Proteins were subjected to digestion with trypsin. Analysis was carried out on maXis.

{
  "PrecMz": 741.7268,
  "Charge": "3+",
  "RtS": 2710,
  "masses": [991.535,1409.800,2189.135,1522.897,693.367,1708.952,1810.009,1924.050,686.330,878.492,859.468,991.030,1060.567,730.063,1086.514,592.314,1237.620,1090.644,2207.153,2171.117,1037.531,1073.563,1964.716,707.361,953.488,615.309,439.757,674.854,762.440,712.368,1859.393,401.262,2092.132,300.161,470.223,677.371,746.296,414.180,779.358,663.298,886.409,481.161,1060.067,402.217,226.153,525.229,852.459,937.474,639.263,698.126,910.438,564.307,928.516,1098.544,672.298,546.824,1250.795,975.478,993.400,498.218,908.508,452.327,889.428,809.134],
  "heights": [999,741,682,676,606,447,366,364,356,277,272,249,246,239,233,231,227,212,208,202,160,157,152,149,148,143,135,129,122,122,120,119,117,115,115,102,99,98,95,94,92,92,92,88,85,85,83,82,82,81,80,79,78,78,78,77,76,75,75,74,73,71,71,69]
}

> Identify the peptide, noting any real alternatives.
1. NQGNTWLTAFVLK[+57.0215]TFAQAR - 0.90

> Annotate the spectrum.
b4 414.180, y5 592.314, y6 693.367, y7 878.492, y17^2+ 991.030, y9 1090.644, y12 1409.800, y13 1522.897, y14 1708.952, y15 1810.009, y16 1924.050, y18-17 2092.132